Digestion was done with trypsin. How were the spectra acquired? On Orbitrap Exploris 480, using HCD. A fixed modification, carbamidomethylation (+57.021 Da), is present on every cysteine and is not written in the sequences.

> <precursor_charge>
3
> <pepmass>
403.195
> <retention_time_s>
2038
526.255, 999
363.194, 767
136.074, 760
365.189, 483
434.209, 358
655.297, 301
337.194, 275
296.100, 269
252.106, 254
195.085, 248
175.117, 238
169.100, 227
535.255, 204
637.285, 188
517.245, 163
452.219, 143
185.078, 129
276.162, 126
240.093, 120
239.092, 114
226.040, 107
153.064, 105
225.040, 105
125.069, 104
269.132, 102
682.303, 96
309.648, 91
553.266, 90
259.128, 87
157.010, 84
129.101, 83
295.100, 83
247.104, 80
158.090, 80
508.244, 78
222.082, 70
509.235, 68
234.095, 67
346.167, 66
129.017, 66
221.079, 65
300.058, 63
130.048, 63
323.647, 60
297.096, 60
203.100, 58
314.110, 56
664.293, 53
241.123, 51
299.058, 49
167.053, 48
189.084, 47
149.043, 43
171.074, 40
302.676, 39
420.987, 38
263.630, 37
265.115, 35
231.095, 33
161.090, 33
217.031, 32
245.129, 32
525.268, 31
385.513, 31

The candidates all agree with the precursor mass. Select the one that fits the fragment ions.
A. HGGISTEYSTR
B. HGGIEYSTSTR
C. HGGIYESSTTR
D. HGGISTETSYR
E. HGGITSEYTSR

Option A: HGGISTEYSTR.

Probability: 0.99
Fragment ions: Imm-Y 136.074, y1-NH3 158.090, internal-ST-CO 161.090, internal-ST-H2O 171.074, y1 175.117, internal-ST 189.084, b2 195.085, internal-TE-CO 203.100, internal-TE 231.095, b3-H2O 234.095, b3 252.106, y4 2+ 263.630, y2 276.162, a4 337.194, y3-NH3 346.167, y3 363.194, b4 365.189, b5-H2O 434.209, b5 452.219, y4-H2O 508.244, a6 525.268, y4 526.255, b6-H2O 535.255, b6 553.266, y5-H2O 637.285, y5 655.297, b7-H2O 664.293, b7 682.303